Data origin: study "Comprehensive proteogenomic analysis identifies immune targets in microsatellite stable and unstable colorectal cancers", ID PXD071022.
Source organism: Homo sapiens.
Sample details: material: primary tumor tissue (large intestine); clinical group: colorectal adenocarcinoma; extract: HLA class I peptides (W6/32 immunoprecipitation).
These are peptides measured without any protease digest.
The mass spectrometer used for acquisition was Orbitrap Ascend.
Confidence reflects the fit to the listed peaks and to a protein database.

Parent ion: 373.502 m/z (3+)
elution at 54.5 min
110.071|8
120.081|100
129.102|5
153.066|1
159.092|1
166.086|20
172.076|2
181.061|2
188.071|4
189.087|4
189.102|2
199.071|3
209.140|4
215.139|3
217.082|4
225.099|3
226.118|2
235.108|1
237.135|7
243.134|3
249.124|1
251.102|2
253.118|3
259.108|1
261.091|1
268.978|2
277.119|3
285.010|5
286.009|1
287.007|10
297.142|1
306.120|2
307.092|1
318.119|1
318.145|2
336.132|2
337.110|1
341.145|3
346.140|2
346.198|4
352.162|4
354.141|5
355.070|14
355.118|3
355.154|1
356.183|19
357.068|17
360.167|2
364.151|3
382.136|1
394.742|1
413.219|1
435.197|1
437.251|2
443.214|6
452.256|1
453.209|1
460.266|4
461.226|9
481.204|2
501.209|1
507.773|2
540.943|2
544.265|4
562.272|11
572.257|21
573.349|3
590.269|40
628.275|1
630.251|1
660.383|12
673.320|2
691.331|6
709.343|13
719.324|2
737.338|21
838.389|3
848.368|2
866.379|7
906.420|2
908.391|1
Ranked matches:
  HVHSEFESF [very strong, 99%]
Matched intensity: 69%; Protein match: Transcription factor PU.1 (SPI1, P17947); Location: 57-65; Organism: Homo sapiens; Observed mass: 1117.484 Da; Residues the ladder does not order: H1-V2, H3-S4
Peaks accounted for: {"immonium H": 110.071, "immonium F": 120.081, "y1": 166.086, "internal SE-CO": 189.087, "internal SE-H2O": 199.071, "a2": 209.140, "internal SE": 217.082, "internal HS": 225.099, "y2-H2O": 235.108, "b2": 237.135, "internal EF-CO": 249.124, "y2": 253.118, "internal EF-H2O": 259.108, "internal EF": 277.119, "internal HSE-H2O": 336.132, "a3": 346.198, "internal HSE": 354.141, "b3-H2O": 356.183, "b6-H2O++": 360.167, "y3-H2O": 364.151, "b4-H2O": 443.214, "internal VHSE": 453.209, "b4": 461.226, "internal HSEF": 501.209, "a5": 562.272, "b5-H2O": 572.257, "b5": 590.269, "a6": 709.343, "b6-H2O": 719.324, "b6": 737.338, "a7": 838.389, "b7-H2O": 848.368, "b7": 866.379}